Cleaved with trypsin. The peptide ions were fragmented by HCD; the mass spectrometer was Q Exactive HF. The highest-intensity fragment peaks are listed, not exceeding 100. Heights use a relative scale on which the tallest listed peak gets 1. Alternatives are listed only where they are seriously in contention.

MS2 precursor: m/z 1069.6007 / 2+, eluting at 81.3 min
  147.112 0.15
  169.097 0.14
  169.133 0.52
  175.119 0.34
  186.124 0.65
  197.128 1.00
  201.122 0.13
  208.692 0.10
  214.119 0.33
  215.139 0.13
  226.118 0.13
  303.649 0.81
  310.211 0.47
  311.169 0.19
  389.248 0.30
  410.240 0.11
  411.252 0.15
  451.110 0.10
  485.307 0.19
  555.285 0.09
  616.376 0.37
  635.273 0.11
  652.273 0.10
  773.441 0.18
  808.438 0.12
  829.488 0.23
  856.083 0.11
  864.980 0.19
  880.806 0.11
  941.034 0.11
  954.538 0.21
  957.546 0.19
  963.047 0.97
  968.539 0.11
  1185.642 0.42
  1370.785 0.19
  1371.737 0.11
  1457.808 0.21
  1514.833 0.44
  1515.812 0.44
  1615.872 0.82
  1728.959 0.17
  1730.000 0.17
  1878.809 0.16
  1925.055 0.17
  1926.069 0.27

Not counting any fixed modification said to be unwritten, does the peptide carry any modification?
Yes; carbamidomethylation on K9.

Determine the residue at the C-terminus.
Arginine [R].

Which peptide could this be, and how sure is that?
NVPVITGSK(+57.02)DLQNVNITLR
Conf.: highly likely, 90%

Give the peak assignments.
169.13: internal VP-28, 175.12: y1, 186.12: a2, 197.13: internal VP, 214.12: b2, 215.14: internal IT, 310.21: internal PVI, 311.17: b3, 389.25: y3, 410.24: b4, 485.31: y4-17, 616.38: y5, 808.44: y14(2+), 829.49: y7, 864.98: y15(2+), 954.54: y17-17(2+), 957.55: y8, 963.05: y17(2+), 1185.64: y10, 1370.79: y11, 1457.81: y12, 1514.83: y13, 1615.87: y14, 1728.96: y15, 1925.06: y17, 1926.07: y17+i

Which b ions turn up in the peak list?
b2, b3 and b4.

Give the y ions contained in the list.
y1, y3, y5, y7, y8, y10, y11, y12, y13, y14, y15 and y17.